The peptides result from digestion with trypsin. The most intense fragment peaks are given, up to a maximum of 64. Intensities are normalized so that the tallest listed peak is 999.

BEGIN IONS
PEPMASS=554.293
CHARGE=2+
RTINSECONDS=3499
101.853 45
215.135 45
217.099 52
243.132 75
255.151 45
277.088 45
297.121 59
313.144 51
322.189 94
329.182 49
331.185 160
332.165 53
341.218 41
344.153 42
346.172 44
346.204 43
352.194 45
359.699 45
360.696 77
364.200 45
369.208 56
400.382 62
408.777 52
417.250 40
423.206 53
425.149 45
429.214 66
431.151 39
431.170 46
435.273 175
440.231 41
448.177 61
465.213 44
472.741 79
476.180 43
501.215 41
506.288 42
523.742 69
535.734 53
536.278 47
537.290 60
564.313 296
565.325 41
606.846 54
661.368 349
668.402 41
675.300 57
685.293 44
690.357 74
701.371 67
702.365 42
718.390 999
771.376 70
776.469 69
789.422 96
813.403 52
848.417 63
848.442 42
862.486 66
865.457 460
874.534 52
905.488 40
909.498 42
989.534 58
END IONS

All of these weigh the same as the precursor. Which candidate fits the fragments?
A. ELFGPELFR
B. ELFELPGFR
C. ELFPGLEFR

(A)
The b and y ion matches total 9 for A, 5 for B and 6 for C.

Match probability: 99%
Interpreted peaks:
b2	243.132
y2	322.189
y5^2	331.185
y6^2	359.699
b4-H2O	429.214
y3	435.273
y4	564.313
y5	661.368
y6-NH3	701.371
y6	718.390
y7-NH3	848.442
y7	865.457